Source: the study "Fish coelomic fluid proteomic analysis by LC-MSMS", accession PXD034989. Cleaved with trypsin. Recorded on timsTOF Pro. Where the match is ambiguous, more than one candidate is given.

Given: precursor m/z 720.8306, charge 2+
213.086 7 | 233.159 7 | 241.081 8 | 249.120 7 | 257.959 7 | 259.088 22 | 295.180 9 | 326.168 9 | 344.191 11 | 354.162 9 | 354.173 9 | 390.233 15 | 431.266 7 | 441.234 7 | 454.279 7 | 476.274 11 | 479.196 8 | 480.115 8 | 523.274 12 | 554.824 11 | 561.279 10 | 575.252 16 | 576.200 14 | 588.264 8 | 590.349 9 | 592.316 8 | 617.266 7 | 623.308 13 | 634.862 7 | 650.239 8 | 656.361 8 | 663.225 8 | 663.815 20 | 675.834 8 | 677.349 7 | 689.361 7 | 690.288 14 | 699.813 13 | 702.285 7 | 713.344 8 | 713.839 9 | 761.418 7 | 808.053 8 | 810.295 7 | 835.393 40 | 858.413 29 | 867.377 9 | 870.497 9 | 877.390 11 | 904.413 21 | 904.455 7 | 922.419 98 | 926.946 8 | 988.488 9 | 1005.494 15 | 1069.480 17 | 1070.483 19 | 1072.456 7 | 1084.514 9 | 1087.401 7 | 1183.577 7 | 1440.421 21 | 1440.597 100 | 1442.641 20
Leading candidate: EELFSDPM(+15.99)SEIK - confident
Molecular formula: C62H97N13O24S | Calculated mass: 1439.6490 Da | Precursor error: -1.6 ppm | Matched intensity: 33% | Backbone bonds with an ion: 6 of 11 | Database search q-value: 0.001 | Observed mass: 1439.647 Da | Stretches of unproven order: D6-P7, S9-K12
Annotation: 241.081 [b2-H2O]; 259.088 [b2]; 354.162 [b3-H2O]; 476.274 [y4]; 588.264 [b5-H2O]; 623.308 [y5]; 656.361 [y6-CH4SO]; 835.393 [y7]; 904.413 [y8-H2O]; 922.419 [y8]; 1005.494 [y9-CH4SO]; 1069.480 [y9]; 1070.483 [y9 iso1]